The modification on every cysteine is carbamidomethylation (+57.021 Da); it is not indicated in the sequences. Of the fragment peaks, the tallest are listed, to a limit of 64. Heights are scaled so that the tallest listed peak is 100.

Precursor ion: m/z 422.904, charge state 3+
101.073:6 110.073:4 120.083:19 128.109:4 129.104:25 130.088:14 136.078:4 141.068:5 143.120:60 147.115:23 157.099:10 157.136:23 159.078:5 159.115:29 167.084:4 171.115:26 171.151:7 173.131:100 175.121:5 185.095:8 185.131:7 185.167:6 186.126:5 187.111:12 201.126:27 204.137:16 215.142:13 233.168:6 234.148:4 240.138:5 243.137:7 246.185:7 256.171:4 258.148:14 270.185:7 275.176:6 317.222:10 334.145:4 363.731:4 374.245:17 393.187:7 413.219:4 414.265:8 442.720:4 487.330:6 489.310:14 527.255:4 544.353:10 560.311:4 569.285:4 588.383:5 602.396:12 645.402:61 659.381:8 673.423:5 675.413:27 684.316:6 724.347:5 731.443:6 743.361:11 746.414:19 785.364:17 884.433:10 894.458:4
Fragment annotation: 143.120 is a2, 171.115 is b2, 785.364 is y6, 884.433 is y7, 393.187 is y6++, 684.316 is y5, 101.073 is imm(Q), 175.121 is y1, 569.285 is y4, 110.073 is imm(H), 442.720 is y7++, 334.145 is y5-NH3++
Candidate sequences:
- LGLVVTDEQHR [high]
Bond coverage: 6 of 10
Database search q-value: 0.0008
Neutral mass: 1265.690 Da

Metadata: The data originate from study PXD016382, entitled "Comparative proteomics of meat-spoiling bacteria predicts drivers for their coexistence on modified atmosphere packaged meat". Enzyme: trypsin. Precursors were fragmented using HCD; instrument: Q Exactive HF-X.